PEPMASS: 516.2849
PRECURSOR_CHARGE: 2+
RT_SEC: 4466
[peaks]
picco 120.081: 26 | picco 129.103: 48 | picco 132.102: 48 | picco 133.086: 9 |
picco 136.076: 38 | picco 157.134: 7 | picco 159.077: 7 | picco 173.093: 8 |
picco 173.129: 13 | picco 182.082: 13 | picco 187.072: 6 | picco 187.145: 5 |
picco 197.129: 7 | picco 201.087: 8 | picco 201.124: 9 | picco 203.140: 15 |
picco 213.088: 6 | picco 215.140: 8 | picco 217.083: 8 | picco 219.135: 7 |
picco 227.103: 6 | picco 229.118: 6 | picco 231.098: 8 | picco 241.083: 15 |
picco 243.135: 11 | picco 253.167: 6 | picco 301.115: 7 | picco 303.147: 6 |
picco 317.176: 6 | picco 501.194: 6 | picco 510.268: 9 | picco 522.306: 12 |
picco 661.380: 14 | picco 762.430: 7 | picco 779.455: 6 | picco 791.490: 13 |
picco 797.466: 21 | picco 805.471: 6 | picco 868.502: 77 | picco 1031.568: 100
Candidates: {"[Gln->pyro-Glu]-QELRLRAY": "very high, 99%"}
Calculated monoisotopic mass: 1030.5560 Da | Cleavages seen: 4 of 7 | Taxon: Homo sapiens | Measured neutral mass: 1030.555 Da
Fragment ions: imm(Y) (136.076), y1 (182.082), a2 (213.088), b2 (241.083), b4 (510.268), y4 (522.306), y5-NH3 (661.380), b6-NH3 (762.430), b6 (779.455), y6 (791.490), precursor (1031.568)

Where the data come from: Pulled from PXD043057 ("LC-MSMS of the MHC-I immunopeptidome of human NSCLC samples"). The material is from Homo sapiens. Conditions of this sample: material: lung tumor tissue; clinical group: non-small cell lung carcinoma; extract: MHC class I immunoprecipitation (W6/32), eluted peptides. Measurement was carried out with no protease digestion. What were the spectra measured on? orbitrap.